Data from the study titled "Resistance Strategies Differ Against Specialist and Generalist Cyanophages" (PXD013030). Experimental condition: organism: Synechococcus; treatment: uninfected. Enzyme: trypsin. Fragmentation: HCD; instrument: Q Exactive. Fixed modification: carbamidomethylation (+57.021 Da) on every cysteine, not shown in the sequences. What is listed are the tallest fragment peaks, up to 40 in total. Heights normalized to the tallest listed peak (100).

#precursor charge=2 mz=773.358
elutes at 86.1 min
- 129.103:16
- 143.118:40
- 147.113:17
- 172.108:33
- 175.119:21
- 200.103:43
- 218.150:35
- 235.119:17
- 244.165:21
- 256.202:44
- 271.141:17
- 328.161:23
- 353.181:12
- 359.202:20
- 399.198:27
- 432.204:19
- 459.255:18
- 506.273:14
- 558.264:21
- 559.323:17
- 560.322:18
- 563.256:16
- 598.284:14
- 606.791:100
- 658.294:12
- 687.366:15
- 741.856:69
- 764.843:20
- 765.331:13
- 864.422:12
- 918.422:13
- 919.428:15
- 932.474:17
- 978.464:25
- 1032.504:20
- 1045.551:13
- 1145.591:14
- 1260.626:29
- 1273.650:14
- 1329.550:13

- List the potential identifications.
  FADPHNTEQPFSR, probability 99%

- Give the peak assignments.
  y1 at 175.119, y4 at 506.273, y9^2 at 558.264, y10-17^2 at 598.284, y10^2 at 606.791, precursor-17^2 at 764.843, b7-18 at 765.331, y7 at 864.422, y8 at 978.464

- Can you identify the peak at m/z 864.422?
  Ion: y7. m/z: 864.422. Corresponds to the last 7 residues (TEQPFSR), charge 1+.